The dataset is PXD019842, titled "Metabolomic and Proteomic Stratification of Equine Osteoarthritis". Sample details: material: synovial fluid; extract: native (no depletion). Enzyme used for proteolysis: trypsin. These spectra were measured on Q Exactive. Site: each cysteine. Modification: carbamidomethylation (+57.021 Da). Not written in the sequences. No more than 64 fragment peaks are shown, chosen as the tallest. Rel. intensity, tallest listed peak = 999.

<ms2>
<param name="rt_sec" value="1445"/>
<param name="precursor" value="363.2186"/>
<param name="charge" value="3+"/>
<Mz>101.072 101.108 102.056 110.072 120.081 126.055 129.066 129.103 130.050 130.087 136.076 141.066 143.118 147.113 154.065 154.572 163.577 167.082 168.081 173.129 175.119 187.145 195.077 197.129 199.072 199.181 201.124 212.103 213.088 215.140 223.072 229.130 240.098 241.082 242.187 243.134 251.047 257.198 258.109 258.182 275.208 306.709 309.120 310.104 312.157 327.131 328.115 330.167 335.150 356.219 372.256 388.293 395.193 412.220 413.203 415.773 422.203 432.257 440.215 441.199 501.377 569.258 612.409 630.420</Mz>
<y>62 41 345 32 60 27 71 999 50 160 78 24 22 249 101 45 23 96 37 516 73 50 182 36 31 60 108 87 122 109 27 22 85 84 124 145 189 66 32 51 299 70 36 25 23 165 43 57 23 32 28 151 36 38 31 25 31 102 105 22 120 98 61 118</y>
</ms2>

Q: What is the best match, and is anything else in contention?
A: QESLELIKK
Certainty: 99%
Other candidates: none in contention

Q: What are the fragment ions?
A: {"a1": 101.072, "imm. K": 101.108, "imm. E": 102.056, "y1-18": 129.103, "y1-17": 130.087, "y1": 147.113, "b2-18": 240.098, "b2-17": 241.082, "y2-18": 257.198, "b2": 258.109, "y2-17": 258.182, "y2": 275.208, "y5-18(2+)": 306.709, "int(ESL-18)": 312.157, "b3-18": 327.131, "b3-17": 328.115, "int(ESL)": 330.167, "int(LEL)": 356.219, "y6(2+)": 372.256, "y3": 388.293, "y7(2+)": 415.773, "b4-18": 440.215, "b4-17": 441.199, "y4": 501.377, "b5-18": 569.258, "y5-18": 612.409, "y5": 630.420}